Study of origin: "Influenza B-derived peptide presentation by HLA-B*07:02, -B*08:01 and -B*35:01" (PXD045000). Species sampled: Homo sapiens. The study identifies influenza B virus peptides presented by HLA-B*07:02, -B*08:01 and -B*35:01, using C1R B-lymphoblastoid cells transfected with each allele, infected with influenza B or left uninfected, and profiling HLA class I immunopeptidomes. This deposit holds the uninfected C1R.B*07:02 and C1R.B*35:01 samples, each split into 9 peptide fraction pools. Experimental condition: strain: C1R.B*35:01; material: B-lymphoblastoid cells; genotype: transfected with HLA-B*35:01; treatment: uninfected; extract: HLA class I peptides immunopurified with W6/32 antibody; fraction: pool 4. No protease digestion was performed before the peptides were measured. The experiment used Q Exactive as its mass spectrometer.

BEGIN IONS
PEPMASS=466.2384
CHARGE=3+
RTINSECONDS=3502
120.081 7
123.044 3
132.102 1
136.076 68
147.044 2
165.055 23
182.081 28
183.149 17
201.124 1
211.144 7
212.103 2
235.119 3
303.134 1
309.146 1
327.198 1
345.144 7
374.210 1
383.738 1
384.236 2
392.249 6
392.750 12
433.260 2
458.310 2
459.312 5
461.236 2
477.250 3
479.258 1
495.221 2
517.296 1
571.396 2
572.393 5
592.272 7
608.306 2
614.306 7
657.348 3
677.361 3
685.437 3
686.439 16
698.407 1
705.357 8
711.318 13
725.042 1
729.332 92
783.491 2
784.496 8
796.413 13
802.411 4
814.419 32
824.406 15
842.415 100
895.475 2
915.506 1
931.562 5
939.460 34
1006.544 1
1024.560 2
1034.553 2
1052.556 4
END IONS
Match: HPELHDIPIYY, near certain, 99%
Matched intensity: 76%
Bonds covered: 8 of 10
Organism: Homo sapiens
Fragment ions:
- 182.081: y1
- 345.144: y2
- 235.119: b2
- 477.250: b4
- 614.306: b5
- 729.332: b6
- 842.415: b7
- 939.460: b8
- 1052.556: b9
- 608.306: b10^2
- 711.318: b6-H2O
- 824.406: b7-H2O
- 461.236: b8-H2O^2
- 814.419: a7
- 1024.560: a9
- 183.149: int(IP-CO)
- 211.144: int(IP)
- 374.210: int(PIY)
- 479.258: int(LHDI)
- 495.221: int(ELHD)
- 592.272: int(PELHD)
- 705.357: int(PELHDI)
- 136.076: immonium Y